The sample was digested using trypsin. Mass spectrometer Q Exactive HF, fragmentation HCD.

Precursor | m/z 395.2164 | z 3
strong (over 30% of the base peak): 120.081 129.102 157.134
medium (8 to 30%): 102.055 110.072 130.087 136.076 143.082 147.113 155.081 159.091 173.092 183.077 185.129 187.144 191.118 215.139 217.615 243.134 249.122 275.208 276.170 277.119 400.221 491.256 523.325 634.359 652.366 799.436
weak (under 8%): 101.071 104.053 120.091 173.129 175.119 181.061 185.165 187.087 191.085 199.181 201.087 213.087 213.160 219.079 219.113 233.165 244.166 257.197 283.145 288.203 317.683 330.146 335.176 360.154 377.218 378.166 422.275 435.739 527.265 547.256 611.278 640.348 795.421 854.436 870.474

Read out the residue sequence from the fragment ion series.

For the precursor at m/z 395.2164 in charge state 3+, the neutral mass is 1182.627 Da.

Take water plus a proton (19.018) as the start and read the y series from the C-terminus:
y1 147.113: +128.095 = K
y2 275.208: +128.095 = K
y3 422.275: +147.067 = F
y4 523.325: +101.050 = T
y5 652.366: +129.041 = E
y6 799.436: +147.070 = F
y7 870.474: +71.038 = A
Mass difference, last y ion to MH+: 313.16 = a gap of unknown composition

Putting the steps together: [313.16]AFETFKK. This is not a full sequence.

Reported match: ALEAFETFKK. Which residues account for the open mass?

The gap of 313.16 is ALE, calculated 313.164.
The peptide's calculated mass is 1182.628 Da.

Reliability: very high
Marked peaks:
ion	m/z
immonium E	102.055
immonium F	120.081
y1-H2O	129.102
y1-NH3	130.087
y1	147.113
a2	157.134
int(EA-CO)	173.092
int(EA-H2O)	183.077
b2	185.129
int(AF-CO)	191.118
int(EA)	201.087
int(LE-CO)	215.139
int(AF)	219.113
int(LE)	243.134
int(TF)	249.122
y2-H2O	257.197
y2	275.208
int(FK)	276.170
int(FE)	277.119
y5-H2O^2+	317.683
int(FET-H2O)	360.154
int(TFK)	377.218
int(FET)	378.166
y6^2+	400.221
y3	422.275
y7^2+	435.739
y8-H2O^2+	491.256
y4	523.325
y5-H2O	634.359
y5	652.366
y6	799.436
y7	870.474